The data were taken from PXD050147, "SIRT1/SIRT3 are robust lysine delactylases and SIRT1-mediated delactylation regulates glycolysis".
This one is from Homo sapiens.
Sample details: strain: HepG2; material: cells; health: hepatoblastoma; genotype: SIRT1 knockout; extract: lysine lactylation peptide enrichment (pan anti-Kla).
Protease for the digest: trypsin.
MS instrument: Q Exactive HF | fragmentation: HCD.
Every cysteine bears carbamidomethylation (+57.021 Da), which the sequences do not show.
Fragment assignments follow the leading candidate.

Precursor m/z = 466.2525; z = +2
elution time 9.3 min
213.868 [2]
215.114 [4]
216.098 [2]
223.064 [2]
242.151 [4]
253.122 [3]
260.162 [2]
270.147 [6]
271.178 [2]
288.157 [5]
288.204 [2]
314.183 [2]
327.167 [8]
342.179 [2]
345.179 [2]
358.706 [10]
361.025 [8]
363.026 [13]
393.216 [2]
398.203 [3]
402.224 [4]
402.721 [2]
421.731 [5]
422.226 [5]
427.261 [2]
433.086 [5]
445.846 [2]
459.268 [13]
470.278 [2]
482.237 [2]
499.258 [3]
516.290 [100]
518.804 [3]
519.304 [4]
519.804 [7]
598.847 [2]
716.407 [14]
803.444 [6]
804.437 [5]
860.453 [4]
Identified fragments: 288.20 is y2 +LR; 459.27 is y4 +GN; 516.29 is y5 +G; 716.41 is y6 +K(lac); 358.71 is y6++; 803.44 is y7 +S; 402.22 is y7++; 860.45 is y8 +G; 216.10 is b3 +AGS; 271.18 is y2-NH3; 499.26 is y5-NH3; 393.22 is y7-H2O++; 421.73 is y8-H2O++; 398.20 is b4-H2O; 260.16 is internal SK(lac)-CO; 270.15 is internal SK(lac)-H2O; 288.16 is internal SK(lac); 327.17 is internal GSK(lac)-H2O; 342.18 is internal GGNL; 345.18 is internal GSK(lac)
Peptide: AGSK(lac)GGNLR - likely